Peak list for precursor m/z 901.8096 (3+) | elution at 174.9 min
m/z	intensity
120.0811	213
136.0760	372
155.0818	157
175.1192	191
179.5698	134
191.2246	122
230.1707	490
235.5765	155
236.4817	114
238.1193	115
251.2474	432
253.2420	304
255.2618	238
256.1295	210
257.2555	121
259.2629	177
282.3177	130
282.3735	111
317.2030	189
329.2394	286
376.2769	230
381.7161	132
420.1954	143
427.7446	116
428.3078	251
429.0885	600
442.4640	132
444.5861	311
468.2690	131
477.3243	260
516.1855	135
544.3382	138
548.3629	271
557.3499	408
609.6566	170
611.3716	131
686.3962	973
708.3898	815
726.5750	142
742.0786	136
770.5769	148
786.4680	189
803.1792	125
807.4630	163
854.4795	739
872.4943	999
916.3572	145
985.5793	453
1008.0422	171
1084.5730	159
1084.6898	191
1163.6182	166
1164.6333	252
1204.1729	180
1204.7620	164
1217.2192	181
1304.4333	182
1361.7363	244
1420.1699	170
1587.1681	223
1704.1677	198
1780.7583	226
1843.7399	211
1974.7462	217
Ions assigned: 376.2769 = y_1, 477.3243 = y_2, 548.3629 = y_3, 708.3898 = y_4, 807.4630 = y_5, 329.2394 = b_1, 428.3078 = b_2, 557.3499 = b_3, 686.3962 = b_4, 872.4943 = b_6, 985.5793 = b_7, 854.4795 = b_6-H2O, 155.0818 = int GP, 238.1193 = int GPT-H2O, 256.1295 = int GPT, 120.0811 = imm F, 136.0760 = imm Y, 230.1707 = whole tag
Interpretation: (tmt)-VVEEVSLYFGGMGPTTVC(cam)ATK(tmt)
Conf.: very high, 99%
Modified residues: a TMT 6/10/11-plex tag on the N-terminus, carbamidomethylation on C18 and a TMT 6/10/11-plex tag on K21
Theoretical neutral mass: 2702.4065 Da
Explained intensity: 46%

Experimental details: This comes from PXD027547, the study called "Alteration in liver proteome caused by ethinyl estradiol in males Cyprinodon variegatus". Taxonomy: Cyprinodon variegatus. Proteins were subjected to digestion with trypsin. For these measurements the instrument was LTQ Orbitrap Elite.